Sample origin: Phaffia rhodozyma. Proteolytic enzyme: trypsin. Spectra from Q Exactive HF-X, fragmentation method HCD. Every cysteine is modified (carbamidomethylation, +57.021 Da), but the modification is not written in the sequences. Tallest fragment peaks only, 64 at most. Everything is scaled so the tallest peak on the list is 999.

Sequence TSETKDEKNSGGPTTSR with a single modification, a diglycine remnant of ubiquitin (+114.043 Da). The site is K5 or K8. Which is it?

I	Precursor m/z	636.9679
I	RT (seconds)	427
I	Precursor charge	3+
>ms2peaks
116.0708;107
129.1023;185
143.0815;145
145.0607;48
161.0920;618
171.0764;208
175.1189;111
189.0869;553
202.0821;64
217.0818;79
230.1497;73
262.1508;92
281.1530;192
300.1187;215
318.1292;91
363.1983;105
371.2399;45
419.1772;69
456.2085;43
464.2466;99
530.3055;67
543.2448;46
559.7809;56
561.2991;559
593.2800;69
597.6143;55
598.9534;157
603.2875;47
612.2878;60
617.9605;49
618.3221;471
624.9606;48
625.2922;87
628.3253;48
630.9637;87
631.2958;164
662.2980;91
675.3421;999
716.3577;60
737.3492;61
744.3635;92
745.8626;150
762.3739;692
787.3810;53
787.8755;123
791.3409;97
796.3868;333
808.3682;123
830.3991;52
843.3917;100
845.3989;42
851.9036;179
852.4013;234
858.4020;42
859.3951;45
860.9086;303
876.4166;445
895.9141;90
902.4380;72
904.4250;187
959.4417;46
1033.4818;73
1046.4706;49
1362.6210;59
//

K8 is the modified position, so the peptide reads TSETKDEK[+114.0429]NSGGPTTSR. With the modification on K8 there is a fit to b6 at 662.2980, b7 at 791.3409 and y12 at 1362.6210; with it on K5 there is not.

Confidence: near certain
Labelled peaks: 175.1189 y1 +R; 262.1508 y2 +S; 363.1983 y3 +T; 464.2466 y4 +T; 561.2991 y5 +P; 281.1530 y5²⁺; 618.3221 y6 +G; 675.3421 y7 +G; 762.3739 y8 +S; 876.4166 y9 +N; 559.7809 y10²⁺ +K[+114.0429]; 1362.6210 y12 +DE; 745.8626 y13²⁺ +K; 796.3868 y14²⁺ +T; 860.9086 y15²⁺ +E; 904.4250 y16²⁺ +S; 603.2875 y16³⁺; 189.0869 b2 +TS; 318.1292 b3 +E; 419.1772 b4 +T; 662.2980 b6 +KD; 791.3409 b7 +E; 1033.4818 b8 +K[+114.0429]; 744.3635 y8-H2O; 858.4020 y9-H2O; 859.3951 y9-NH3; 737.3492 y13-NH3²⁺; 787.3810 y14-H2O²⁺; 787.8755 y14-NH3²⁺; 851.9036 y15-H2O²⁺; 852.4013 y15-NH3²⁺; 895.9141 y16-NH3²⁺; 171.0764 b2-H2O; 300.1187 b3-H2O; 161.0920 a2; 630.9637 precursor-H2O³⁺; 631.2958 precursor-NH3³⁺; 145.0607 SG internal; 202.0821 NS internal; 217.0818 SE internal; 230.1497 TK internal